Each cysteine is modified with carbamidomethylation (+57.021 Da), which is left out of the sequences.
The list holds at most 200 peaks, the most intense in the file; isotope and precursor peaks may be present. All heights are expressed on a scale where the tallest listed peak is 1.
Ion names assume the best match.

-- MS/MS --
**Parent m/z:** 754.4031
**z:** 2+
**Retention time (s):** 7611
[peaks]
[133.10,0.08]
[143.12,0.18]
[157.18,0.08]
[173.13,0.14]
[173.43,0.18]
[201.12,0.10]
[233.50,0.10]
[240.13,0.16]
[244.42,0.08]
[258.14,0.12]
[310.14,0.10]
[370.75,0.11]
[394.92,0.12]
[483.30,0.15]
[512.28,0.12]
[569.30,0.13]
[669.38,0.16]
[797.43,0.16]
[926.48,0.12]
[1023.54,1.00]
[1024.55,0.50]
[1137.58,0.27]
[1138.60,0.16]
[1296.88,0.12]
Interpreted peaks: 512.28 (b9++), 569.30 (b10++), 797.43 (b7), 926.48 (b8), 1023.54 (b9), 1024.55 (b9 isotope), 1137.58 (b10)
Rank 1: NQREGVLEPNPVR, probability 0.90
PTMs: none
Calculated monoisotopic mass: 1506.7903 Da
Intensity explained: 52%
Protein's organism: Homo sapiens
Measured neutral mass: 1506.792 Da
Order not shown by the fragments: N1-L7, P11-R13

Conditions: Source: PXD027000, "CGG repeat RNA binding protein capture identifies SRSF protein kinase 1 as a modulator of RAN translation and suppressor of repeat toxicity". The sample analysed here came from Homo sapiens. Sample conditions: strain: HEK293T; material: cells; extract: FLAG pull-down of PP7-tagged RNA. Proteolysis was carried out with trypsin. Mass spectrometer Orbitrap Fusion, fragmentation HCD.